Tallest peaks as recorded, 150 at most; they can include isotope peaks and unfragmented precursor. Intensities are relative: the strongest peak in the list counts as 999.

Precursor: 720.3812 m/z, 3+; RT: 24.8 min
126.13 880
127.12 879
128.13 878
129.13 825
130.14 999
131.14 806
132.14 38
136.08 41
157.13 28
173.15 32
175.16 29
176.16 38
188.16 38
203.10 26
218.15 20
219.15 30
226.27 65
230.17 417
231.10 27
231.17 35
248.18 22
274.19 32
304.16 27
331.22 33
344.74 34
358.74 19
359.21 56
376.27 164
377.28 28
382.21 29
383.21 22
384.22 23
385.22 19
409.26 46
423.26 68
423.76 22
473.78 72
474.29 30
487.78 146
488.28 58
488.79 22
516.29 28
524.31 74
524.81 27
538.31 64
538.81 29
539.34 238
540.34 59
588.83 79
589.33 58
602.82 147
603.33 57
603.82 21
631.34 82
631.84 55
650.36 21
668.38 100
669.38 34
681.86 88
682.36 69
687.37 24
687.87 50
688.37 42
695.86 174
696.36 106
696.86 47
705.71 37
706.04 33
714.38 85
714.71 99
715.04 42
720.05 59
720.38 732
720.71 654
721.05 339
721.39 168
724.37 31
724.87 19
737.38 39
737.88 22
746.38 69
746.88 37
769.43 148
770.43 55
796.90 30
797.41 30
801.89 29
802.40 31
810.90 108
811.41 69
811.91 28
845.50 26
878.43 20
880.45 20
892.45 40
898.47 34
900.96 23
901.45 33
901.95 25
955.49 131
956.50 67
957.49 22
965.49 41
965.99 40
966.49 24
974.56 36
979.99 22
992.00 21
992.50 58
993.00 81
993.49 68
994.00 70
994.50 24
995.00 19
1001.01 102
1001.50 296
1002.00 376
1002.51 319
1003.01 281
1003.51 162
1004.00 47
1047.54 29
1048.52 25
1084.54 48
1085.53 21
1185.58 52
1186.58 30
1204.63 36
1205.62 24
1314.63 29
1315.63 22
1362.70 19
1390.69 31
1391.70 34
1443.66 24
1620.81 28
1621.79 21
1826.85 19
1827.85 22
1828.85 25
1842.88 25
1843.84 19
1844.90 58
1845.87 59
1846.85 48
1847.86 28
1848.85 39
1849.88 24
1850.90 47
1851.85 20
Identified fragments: 376.27 y1 +K[TMT6plex], 539.34 y2 +Y, 668.38 y3 +E, 769.43 y4 +T, 898.47 y5 +E, 955.49 y6 +G, 1084.54 y7 +E, 1185.58 y8 +T, 1314.63 y9 +E, 1443.66 y10 +E, 900.96 y11++ +K[TMT6plex], 359.21 b1 +[TMT6plex]-E, 358.74 b2++ +K[TMT6plex], 845.50 b3 +E, 423.26 b3++, 974.56 b4 +E, 487.78 b4++, 538.31 b5++ +T, 1204.63 b6 +E, 602.82 b6++, 631.34 b7++ +G, 1390.69 b8 +E, 695.86 b8++, 746.38 b9++ +T, 1620.81 b10 +E, 810.90 b10++, 892.45 b11++ +Y, 650.36 y3-H2O, 880.45 y5-H2O, 737.38 b9-H2O++, 801.89 b10-H2O++, 802.40 b10-NH3++, 331.22 a1, 1362.70 a8, 714.38 parent-H2O+++, 720.38 parent+++, 203.10 internal-ET-CO, 231.10 internal-ET, 136.08 imm Y, 230.17 cleaved tag, 126.13 reporter, 127.12 reporter, 128.13 reporter, 129.13 reporter, 130.14 reporter, 131.14 reporter, 132.14 reporter 13C, 231.17 cleaved tag 13C, 377.28 y1 13C, 423.76 b3++ 13C, 488.28 b4++ 13C, 488.79 b4++ 13C2, 538.81 b5++ 13C, 540.34 y2 13C, 603.33 b6++ 13C, 603.82 b6++ 13C2, 631.84 b7++ 13C, 669.38 y3 13C, 696.36 b8++ 13C, 696.86 b8++ 13C2, 714.71 parent-H2O+++ 13C, 715.04 parent-H2O+++ 13C2, 720.71 parent+++ 13C, 721.05 parent+++ 13C2, 721.39 parent+++ 13C3, 737.88 b9-H2O++ 13C, 746.88 b9++ 13C, 770.43 y4 13C, 811.41 b10++ 13C, 811.91 b10++ 13C2, 956.50 y6 13C, 1186.58 y8 13C, 1315.63 y9 13C, 1391.70 b8 13C
Best candidate: [TMT6plex]-EK[TMT6plex]EETEGETEYK[TMT6plex] [very high, 99%]
Mods: a TMT 6/10/11-plex tag on the N-terminus, a TMT 6/10/11-plex tag on K2 and a TMT 6/10/11-plex tag on K12
Molecular formula: C85[13C]12H154N17[15N]3O34
Calculated monoisotopic mass: 2158.1250 Da
Matched intensity: 73%
Bonds covered: 11 of 11
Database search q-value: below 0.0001
From protein: Corepressor interacting with RBPJ 1 (CIR1, Q86X95)
Protein's organism: Homo sapiens

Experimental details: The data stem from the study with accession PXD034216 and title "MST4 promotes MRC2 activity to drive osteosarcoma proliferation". The specimen is from Homo sapiens. The sample: strain: SaOS-2; material: osteosarcoma cells; tmt mix: MST4 overexpression and empty vector control, three replicates each. The protease used was trypsin. Mass spectrometer: Orbitrap Fusion. Fragmentation method: HCD.